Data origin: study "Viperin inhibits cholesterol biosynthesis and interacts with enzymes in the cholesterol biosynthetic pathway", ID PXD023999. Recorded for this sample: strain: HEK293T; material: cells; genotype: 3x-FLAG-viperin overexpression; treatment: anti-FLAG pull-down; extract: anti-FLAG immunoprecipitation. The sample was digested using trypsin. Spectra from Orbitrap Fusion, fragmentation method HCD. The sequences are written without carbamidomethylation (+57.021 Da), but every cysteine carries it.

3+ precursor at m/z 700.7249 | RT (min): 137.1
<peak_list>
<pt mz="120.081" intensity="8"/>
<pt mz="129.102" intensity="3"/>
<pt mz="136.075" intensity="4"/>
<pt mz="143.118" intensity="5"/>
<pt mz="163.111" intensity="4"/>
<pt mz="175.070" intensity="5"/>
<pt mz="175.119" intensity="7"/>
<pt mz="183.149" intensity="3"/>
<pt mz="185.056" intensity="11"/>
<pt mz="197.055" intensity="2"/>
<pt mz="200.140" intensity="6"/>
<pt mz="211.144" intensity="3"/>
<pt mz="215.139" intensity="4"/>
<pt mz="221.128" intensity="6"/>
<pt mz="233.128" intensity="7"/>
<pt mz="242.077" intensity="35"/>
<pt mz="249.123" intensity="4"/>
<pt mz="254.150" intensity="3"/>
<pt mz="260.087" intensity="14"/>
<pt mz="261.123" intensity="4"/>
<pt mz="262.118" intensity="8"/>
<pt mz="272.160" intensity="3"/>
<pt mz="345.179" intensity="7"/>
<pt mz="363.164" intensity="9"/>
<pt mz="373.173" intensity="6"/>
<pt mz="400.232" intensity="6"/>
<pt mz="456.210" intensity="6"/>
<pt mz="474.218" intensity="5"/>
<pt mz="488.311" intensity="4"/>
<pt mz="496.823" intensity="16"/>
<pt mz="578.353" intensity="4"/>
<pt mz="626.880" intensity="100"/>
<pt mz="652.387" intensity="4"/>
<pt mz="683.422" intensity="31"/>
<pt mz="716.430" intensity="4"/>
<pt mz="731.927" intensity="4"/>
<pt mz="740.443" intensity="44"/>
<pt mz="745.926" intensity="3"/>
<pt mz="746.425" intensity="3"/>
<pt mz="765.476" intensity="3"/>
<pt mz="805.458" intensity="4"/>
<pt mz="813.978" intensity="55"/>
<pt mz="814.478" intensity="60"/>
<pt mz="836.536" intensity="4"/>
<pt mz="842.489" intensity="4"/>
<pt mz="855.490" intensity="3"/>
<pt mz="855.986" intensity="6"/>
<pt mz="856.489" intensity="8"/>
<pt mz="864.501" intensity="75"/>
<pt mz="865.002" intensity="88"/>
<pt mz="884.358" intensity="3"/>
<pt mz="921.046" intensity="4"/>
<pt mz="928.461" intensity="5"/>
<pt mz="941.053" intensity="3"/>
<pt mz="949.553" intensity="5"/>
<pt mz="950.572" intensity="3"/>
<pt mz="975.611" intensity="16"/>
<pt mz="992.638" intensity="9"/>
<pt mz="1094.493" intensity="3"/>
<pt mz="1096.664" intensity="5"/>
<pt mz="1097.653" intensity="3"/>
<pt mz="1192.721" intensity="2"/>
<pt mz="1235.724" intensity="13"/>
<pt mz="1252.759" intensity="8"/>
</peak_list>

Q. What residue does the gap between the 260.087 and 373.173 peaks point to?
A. A residue mass of 113.084, that of leucine or isoleucine (L/I), matches the observed gap of 113.086.

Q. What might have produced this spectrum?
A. DSGLTFNLPYPLILRPQR 99%

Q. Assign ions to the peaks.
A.
y1	175.119
y3	400.232
y8	992.638
y8^2	496.823
y9^2	578.353
y10	1252.759
y10^2	626.880
y11^2	683.422
y12^2	740.443
y13^2	813.978
y14^2	864.501
y15^2	921.046
y16^2	949.553
b3	260.087
b4	373.173
b5	474.218
y5-NH3	652.387
y6-NH3	765.476
y8-NH3	975.611
y8-NH3^2	488.311
y10-NH3	1235.724
y12-NH3^2	731.927
y13-NH3^2	805.458
y14-H2O^2	855.490
y14-NH3^2	855.986
b2-H2O	185.056
b3-H2O	242.077
b5-H2O	456.210
a2	175.070
a4	345.179
internal LP-CO	183.149
internal LP	211.144
internal LT	215.139
internal TF-CO	221.128
internal PY-CO	233.128
internal TF	249.123
internal GLT-H2O	254.150
internal PY	261.123
internal FN	262.118
internal GLT	272.160
internal TFN	363.164
immonium F	120.081
immonium Y	136.075
y13^2 M+1	814.478
y14-NH3^2 M+1	856.489
y14^2 M+1	865.002

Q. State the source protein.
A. Cytosolic phospholipase A2 (PLA2G4A, P47712), residues 549 to 566.

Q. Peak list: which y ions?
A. y1, y3, y8, y9, y10, y11, y12, y13, y14, y15 and y16.

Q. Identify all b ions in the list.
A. b3, b4 and b5.

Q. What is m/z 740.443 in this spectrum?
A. The ion observed at m/z 740.443 is y12^2. It represents the last 12 residues (NLPYPLILRPQR), charge 2+.